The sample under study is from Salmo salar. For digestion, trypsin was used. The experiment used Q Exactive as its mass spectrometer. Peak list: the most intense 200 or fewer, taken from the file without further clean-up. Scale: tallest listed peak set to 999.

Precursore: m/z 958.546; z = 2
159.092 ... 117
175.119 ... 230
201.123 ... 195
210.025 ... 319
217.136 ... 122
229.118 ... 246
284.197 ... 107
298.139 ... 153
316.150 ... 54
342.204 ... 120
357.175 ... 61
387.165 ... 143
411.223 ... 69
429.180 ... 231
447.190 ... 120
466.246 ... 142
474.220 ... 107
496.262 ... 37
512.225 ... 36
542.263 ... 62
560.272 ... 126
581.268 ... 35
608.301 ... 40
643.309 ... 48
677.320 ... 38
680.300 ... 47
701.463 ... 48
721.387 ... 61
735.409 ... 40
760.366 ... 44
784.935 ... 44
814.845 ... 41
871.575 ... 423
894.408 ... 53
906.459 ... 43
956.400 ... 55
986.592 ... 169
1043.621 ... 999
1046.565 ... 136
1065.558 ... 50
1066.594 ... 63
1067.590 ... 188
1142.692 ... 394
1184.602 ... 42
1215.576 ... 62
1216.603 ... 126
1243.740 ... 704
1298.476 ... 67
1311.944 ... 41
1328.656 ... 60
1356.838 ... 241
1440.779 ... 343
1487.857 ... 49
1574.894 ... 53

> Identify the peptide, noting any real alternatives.
1. IDLSMLTVGDGLTLAIKR	near certain

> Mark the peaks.
175.119	y1
701.463	y6
871.575	y8
986.592	y9
1043.621	y10
1142.692	y11
1243.740	y12
1356.838	y13
1487.857	y14
1574.894	y15
229.118	b2
342.204	b3
560.272	b5
411.223	b4-H2O
542.263	b5-H2O
201.123	a2
298.139	int. DLS-H2O
316.150	int. DLS
447.190	int. DLSM

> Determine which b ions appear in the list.
b2, b3 and b5.

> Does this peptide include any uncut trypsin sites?
It contains 1, located after K17.

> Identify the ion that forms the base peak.
The peak at m/z 1043.621 is assigned to y10, which represents the last 10 residues (GDGLTLAIKR), charge 1+.